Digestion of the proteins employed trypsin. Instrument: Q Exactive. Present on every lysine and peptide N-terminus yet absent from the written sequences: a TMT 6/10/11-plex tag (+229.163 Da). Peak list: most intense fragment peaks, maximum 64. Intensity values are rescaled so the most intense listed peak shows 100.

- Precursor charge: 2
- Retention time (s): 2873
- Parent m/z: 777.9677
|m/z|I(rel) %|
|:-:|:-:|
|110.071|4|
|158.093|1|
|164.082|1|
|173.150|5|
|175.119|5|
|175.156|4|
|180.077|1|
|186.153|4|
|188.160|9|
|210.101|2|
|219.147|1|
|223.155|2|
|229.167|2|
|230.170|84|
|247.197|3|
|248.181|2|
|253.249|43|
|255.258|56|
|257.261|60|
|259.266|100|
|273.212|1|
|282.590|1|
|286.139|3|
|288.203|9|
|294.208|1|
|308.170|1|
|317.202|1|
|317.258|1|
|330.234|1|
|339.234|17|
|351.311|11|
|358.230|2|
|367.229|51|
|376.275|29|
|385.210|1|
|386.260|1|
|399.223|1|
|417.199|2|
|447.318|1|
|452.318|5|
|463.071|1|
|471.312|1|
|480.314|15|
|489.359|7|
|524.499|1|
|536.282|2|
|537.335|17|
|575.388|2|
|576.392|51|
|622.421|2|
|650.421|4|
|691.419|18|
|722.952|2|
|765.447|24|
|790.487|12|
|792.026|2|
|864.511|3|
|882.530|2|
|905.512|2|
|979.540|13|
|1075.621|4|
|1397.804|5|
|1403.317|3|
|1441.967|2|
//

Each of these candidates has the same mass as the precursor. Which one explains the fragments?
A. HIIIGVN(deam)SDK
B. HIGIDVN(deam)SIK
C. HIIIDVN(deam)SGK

Pick B, HIGIDVN(deam)SIK. Matched b and y ions stand at 4 for A, 14 for B and 4 for C.

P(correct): 99%
Fragment ions:
| m/z | ion |
|---|---|
| 110.071 | imm(H) |
| 230.170 | cleaved tag |
| 286.139 | internal GID |
| 339.234 | a1 |
| 367.229 | b1 |
| 376.275 | y1 |
| 385.210 | internal GIDV |
| 399.223 | internal IGID |
| 452.318 | a2 |
| 480.314 | b2 |
| 489.359 | y2 |
| 537.335 | b3 |
| 576.392 | y3 |
| 622.421 | a4 |
| 650.421 | b4 |
| 691.419 | y4 |
| 765.447 | b5 |
| 790.487 | y5 |
| 864.511 | b6 |
| 905.512 | y6 |
| 979.540 | b7 |
| 1075.621 | y8 |